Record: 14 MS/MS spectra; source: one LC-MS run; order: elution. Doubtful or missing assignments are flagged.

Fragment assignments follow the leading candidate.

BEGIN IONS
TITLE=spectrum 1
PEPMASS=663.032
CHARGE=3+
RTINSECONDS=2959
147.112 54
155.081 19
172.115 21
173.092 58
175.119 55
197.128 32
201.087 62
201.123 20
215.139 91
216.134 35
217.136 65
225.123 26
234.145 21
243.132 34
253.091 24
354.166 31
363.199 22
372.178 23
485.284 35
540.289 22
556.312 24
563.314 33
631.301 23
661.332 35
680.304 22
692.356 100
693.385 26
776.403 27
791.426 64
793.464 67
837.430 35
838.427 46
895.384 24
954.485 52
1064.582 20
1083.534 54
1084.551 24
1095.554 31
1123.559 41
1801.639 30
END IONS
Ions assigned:
147.11,y1 +K
1095.55,y10
793.46,b8
1064.58,b11 +VGD
Rank 1: LNRLPAAGVGDMVM(+15.99)ATVKK
Confidence: 75%
Could also be: LNRLPAAGVGDM(+15.99)VMATVKK [15%]
Too few site-determining ions to place the modification firmly.
Taxon: Homo sapiens
Likely interfering peptide: EIEYVETVTSR/2 at m/z 663.33, with y1 175.12, b2 243.13, y3 363.20, b3 372.18, y5 563.31, y6 692.36, y7 791.43, y8 954.49, y9 1083.53

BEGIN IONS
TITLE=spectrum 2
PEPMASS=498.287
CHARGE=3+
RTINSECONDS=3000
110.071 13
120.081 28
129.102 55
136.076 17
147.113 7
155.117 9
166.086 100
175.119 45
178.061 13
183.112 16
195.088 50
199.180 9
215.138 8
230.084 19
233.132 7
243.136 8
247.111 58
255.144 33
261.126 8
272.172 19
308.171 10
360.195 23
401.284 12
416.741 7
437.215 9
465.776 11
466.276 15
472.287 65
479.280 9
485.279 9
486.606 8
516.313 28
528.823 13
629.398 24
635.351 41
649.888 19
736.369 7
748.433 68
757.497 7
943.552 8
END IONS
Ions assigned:
175.12,y1 +R
401.28,y3 +II
516.31,y4 +D
629.40,y5 +L
757.50,y6 +K
943.55,y8 +GE
472.29,y8²⁺
528.82,y9²⁺ +I
649.89,y11²⁺ +LE
479.28,y12³⁺ +H
195.09,b2 +GH
308.17,b3 +L
437.22,b4 +E
736.37,b7 +IGE
110.07,imm(H)
Rank 1: GHLEIGEKLDIIR
Confidence: 99%
Bonds covered: 10 of 12
Taxon: Homo sapiens
Order taken from the database: G6-E7

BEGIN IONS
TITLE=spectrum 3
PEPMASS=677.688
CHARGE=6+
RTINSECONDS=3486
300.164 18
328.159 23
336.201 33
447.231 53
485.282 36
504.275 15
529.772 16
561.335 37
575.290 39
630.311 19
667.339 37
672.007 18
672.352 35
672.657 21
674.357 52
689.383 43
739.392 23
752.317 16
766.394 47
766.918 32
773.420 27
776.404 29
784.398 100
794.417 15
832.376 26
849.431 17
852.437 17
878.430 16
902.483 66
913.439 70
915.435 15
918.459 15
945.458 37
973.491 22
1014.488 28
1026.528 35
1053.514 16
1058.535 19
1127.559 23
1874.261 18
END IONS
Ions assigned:
561.34,y5
689.38,y6 +Q
852.44,y7 +Y
1053.51,y9 +SN
739.39,y13²⁺
336.20,b3 +VHV
752.32,b7
672.35,y6-NH3
575.29,y10-NH3²⁺
Rank 1: VHVGDEDFVHLRVFQSLPHENKPLTLSNYQTNKAK
Confidence: 60%

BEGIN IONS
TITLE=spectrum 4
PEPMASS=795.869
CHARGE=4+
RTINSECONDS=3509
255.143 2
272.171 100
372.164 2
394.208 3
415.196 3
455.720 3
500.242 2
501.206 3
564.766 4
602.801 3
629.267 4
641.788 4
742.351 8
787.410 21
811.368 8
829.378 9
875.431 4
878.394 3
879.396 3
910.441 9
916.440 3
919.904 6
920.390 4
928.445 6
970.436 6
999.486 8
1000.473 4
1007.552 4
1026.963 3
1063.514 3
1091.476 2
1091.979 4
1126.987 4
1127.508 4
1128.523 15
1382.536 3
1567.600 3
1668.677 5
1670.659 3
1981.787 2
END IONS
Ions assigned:
272.17,y2 +PR
919.90,y16²⁺
970.44,y17²⁺ +T
1026.96,y18²⁺ +I
1091.48,y19²⁺ +E
1126.99,y20²⁺ +A
372.16,b3 +AYH
501.21,b4 +E
629.27,b5 +Q
742.35,b6 +L
829.38,b7 +S
415.20,b7²⁺
928.45,b8 +V
999.49,b9 +A
500.24,b9²⁺
1128.52,b10 +E
564.77,b10²⁺
255.14,y2-NH3
811.37,b7-H2O
910.44,b8-H2O
455.72,b8-H2O²⁺
1091.98,y19²⁺ isotope
Rank 1: AYHEQLSVAEITNACFEPANQM(+15.99)VKCDPR
Confidence: 90%
Bonds covered: 11 of 27
Order taken from the database: A1-H3, N13-D26, P27-R28

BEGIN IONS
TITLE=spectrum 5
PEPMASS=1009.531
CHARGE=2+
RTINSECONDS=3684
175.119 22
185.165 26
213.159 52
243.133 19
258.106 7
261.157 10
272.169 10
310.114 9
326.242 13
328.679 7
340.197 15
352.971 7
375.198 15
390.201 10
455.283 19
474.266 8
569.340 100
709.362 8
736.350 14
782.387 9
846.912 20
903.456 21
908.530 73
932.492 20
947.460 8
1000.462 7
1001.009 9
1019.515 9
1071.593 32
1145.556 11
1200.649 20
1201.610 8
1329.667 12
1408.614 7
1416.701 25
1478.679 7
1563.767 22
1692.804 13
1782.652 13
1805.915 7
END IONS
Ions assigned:
175.12,y1 +R
569.34,y5
908.53,y8 +PNK
1071.59,y9 +Y
1200.65,y10 +E
1329.67,y11 +E
1416.70,y12 +S
1563.77,y13 +F
782.39,y13²⁺
1692.80,y14 +E
846.91,y14²⁺
1805.92,y15 +I
903.46,y15²⁺
213.16,b2 +LV
326.24,b3 +I
455.28,b4 +E
947.46,b8
185.17,a2
1001.01,prec-NH3²⁺
243.13,int IE
340.20,int PNK
390.20,int IEF
Rank 1: LVIEFSEEYPNKPPTVR
Confidence: 99%
Bonds covered: 10 of 16
Taxon: Homo sapiens
Order taken from the database: L1-V2, P10-K12, P13-V16

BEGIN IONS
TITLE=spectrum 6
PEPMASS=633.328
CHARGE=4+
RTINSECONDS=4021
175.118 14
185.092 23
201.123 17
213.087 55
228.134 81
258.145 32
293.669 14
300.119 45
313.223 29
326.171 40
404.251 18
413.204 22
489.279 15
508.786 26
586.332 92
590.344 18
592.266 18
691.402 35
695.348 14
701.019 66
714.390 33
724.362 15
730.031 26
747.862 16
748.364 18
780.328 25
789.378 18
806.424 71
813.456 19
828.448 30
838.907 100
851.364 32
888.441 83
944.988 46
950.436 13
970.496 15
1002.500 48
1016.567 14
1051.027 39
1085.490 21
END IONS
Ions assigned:
404.25,y3 +KEK
590.34,y5 +SV
691.40,y6 +T
806.42,y7 +D
1016.57,y9 +PL
508.79,y9²⁺
228.13,b3 +GLG
258.15,y2-H2O
300.12,int SPD
326.17,int PDL
413.20,int LSPD
Rank 1: GLGLSPDLVVCRCSNPLDTSVKEK
Confidence: 90%
Bonds covered: 6 of 23
Taxon: Homo sapiens
Order taken from the database: G1-G3, L4-N15, P16-L17, S20-V21, K22-K24

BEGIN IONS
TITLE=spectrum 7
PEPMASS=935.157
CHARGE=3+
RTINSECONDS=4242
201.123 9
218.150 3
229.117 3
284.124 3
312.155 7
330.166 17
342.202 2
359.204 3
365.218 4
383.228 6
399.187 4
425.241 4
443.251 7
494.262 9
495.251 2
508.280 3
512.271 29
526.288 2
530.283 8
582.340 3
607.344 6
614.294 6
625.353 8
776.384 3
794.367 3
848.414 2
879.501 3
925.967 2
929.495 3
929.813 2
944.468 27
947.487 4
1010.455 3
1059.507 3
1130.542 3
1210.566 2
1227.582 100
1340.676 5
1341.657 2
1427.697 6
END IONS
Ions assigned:
218.15,y2 +AK
947.49,b9
201.12,y2-NH3
929.50,prec-NH3³⁺
Rank 1: KLGNNCVFAPADVTSEKDVQTALALAK
Confidence: 60%
Likely interfering peptide: TVELSIPADPANLDSEAK/2 at m/z 935.48, with b3 330.17, b4 443.25, b5 530.28, y7 776.38, y9 944.47, y12 1227.58, y13 1340.68, y14 1427.70

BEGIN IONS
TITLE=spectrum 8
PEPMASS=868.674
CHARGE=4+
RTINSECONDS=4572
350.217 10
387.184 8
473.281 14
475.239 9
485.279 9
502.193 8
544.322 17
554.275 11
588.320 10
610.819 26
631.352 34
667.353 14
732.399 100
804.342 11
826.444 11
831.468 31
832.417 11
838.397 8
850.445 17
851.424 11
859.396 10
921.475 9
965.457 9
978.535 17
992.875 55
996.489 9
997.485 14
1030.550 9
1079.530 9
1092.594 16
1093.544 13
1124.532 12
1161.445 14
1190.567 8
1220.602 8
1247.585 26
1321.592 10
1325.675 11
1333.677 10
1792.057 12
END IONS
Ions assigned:
473.28,y4
544.32,y5 +A
631.35,y6 +S
732.40,y7 +T
831.47,y8 +V
978.54,y9 +F
1093.54,y10 +D
350.22,b3 +VHL
850.45,b8
554.28,b11²⁺ +GAE
610.82,b12²⁺ +L
667.35,b13²⁺ +I
588.32,b16³⁺ +WDK
1124.53,b21²⁺
1247.59,b23²⁺ +MD
832.42,b8-H2O
502.19,int PSAMD
Rank 1: VHLAEKGDGAELIWDKDDPSAMDFVTSAANLR
Confidence: 90%
Bonds covered: 14 of 31
Taxon: Homo sapiens
Order taken from the database: V1-L3, A4-D8, G9-E11, W14-K16, D17-A21, A29-R32

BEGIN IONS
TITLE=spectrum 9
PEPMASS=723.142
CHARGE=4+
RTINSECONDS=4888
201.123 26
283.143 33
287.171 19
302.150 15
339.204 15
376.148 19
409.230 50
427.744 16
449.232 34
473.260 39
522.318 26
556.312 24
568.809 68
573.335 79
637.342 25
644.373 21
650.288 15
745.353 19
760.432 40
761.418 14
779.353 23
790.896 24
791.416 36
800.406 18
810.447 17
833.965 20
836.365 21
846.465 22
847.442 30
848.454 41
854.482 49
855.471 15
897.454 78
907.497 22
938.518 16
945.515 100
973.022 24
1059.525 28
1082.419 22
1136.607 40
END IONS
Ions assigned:
573.34,y5
287.17,y5²⁺
644.37,y6 +A
848.45,y8 +GF
945.52,y9 +P
473.26,y9²⁺
760.43,b13²⁺
833.97,b14²⁺ +F
556.31,b14³⁺
907.50,b15²⁺ +F
973.02,b16²⁺ +M
1059.53,y10-NH3
302.15,int PGF
Rank 1: KLAVNM(+15.99)VPFPRLHFFMPGFAPLTSR
Confidence: 90%
Bonds covered: 7 of 24
Order taken from the database: K1-H13, G18-F19, P21-R25

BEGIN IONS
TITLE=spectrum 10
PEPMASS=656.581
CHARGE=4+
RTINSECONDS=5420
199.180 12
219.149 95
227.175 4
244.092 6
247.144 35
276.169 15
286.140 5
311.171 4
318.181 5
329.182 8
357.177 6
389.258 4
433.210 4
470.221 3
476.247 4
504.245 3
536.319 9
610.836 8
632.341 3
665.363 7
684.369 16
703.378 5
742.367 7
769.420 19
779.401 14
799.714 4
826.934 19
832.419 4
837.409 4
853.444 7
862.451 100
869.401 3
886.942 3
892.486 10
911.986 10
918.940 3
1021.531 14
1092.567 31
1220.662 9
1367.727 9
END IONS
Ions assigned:
869.40,y14²⁺
918.94,y15²⁺ +V
742.37,y18³⁺ +PYK
799.71,y20³⁺ +GD
837.41,y21³⁺ +I
227.18,b2 +II
886.94,y15-CH4SO²⁺
769.42,b7-H2O
199.18,a2
Rank 1: IIGDPYKVQQACEM(+15.99)VMDILRER
Confidence: 30%
Could also be: IIGDPYKVQQACEMVM(+15.99)DILRER [30%]
Too few site-determining ions to place the modification firmly.
Likely interfering peptide: FVADGIFKAELNEFLTR/3 at m/z 657.35, with b2 247.14, b3 318.18, b4 433.21, y4 536.32, y5 665.36, y6 779.40, y7 892.49, y8 1021.53, y9 1092.57, y10 1220.66, y11 1367.73

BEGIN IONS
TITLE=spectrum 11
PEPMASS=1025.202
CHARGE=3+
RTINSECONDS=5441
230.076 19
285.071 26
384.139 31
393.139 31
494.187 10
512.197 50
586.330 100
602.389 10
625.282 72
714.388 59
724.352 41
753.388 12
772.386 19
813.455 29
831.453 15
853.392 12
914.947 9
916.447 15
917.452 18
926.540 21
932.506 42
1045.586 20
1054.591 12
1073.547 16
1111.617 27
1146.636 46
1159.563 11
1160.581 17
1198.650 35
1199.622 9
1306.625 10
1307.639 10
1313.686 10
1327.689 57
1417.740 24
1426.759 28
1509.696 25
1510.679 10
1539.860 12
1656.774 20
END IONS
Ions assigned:
602.39,y6
831.45,y8 +ND
932.51,y9 +T
1045.59,y10 +I
1146.64,y11 +T
1417.74,y14 +GDV
772.39,b15²⁺
914.95,b18²⁺ +IGD
813.46,y8-H2O
Rank 1: SSLGPVGLDKM(+15.99)LVDDIGDVTITNDGATILK
Confidence: 90%
Bonds covered: 8 of 29
Taxon: Homo sapiens
Order taken from the database: S1-D15, G17-D18, N23-D24, G25-K30

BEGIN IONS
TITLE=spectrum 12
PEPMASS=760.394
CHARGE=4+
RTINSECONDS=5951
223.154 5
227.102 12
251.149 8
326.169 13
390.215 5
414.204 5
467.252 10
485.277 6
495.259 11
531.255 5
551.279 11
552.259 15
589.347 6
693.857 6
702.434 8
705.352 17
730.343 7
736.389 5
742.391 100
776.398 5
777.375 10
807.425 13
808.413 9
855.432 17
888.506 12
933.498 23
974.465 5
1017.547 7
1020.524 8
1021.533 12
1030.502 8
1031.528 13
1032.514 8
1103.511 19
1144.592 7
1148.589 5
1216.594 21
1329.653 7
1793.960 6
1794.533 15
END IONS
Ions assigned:
390.22,y6²⁺
933.50,y8 +PG
467.25,y8²⁺
693.86,y13²⁺
742.39,y14²⁺ +P
495.26,y14³⁺
855.43,y16²⁺ +PE
730.34,b6
414.20,b7²⁺ +P
974.47,b8 +F
1103.51,b9 +E
552.26,b9²⁺
1216.59,b10 +L
1329.65,b11 +I
705.35,b12-NH3²⁺
223.15,int LH-CO
227.10,int PE
251.15,int LH
551.28,int PPEGGL
Rank 1: DPVRDFPFELIPEPPEGGLPGPWALHR
Confidence: 90%
Bonds covered: 10 of 26
Taxon: Homo sapiens
Order taken from the database: D1-F6, P12-E13, P15-L19, P20-G21, P22-R27
Likely interfering peptide: TSATKGTGLDEAMEWLVETLK/3 at m/z 760.72, with y5 589.35, y6 702.43, y7 888.51, y8 1017.55, y9 1148.59

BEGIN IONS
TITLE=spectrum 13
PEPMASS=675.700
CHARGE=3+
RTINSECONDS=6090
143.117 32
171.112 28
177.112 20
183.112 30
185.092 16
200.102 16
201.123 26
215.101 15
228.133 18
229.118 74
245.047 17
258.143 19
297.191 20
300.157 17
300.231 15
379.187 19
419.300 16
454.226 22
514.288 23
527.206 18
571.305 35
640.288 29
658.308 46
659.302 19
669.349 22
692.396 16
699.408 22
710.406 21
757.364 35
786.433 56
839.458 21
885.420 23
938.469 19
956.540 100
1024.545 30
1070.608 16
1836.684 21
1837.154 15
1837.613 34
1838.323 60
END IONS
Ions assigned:
514.29,y5
571.31,y6 +G
699.41,y7 +K
786.43,y8 +S
956.54,y10 +GL
258.14,b3 +SGL
658.31,b7
757.36,b8 +V
885.42,b9 +Q
229.12,y2-H2O
527.21,b6-H2O
640.29,b7-H2O
938.47,b10-H2O
143.12,int GL-CO
171.11,int GL
183.11,int LS-H2O
200.10,int QA
201.12,int LS
228.13,int VQ
300.16,int GLE
Rank 1: SGLGDDLVQALGLSKGPGLEV
Confidence: 90%
Bonds covered: 9 of 20
Taxon: Homo sapiens
Order taken from the database: S1-L3, G4-L7, A10-L11, G12-L13, P17-V21

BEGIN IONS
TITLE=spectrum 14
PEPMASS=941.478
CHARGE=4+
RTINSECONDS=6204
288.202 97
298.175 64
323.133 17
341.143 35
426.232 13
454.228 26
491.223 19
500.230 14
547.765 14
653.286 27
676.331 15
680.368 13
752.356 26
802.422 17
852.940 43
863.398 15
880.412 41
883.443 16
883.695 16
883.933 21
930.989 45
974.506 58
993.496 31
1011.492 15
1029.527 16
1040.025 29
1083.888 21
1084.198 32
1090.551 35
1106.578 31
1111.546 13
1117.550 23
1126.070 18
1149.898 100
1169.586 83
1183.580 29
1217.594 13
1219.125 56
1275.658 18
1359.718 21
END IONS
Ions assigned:
288.20,y2 +LR
802.42,y14²⁺
852.94,y15²⁺ +T
930.99,y17²⁺ +GV
974.51,y18²⁺ +S
1040.03,y19²⁺ +M
1090.55,y20²⁺ +T
1126.07,y21²⁺ +A
1169.59,y22²⁺ +S
1219.13,y23²⁺ +V
1275.66,y24²⁺ +L
1029.53,y29³⁺
1083.89,y30³⁺ +Y
1117.55,y31³⁺ +T
1149.90,y32³⁺ +P
1183.58,y33³⁺ +T
298.18,b3-H2O
Rank 1: LTTPTYGDLNHLVSATMSGVTTCLRFPGQLNADLR
Confidence: 90%
Bonds covered: 16 of 34
Order taken from the database: L1-T2, G7-H11, G19-V20, T22-D33, L34-R35

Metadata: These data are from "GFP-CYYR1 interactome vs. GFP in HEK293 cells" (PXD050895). The sample is from Homo sapiens. The sample: strain: HEK293; material: cell lysate; extract: GFP-Trap affinity pull-down. The protease here was trypsin. Instrument and fragmentation method: Q Exactive HF-X, HCD.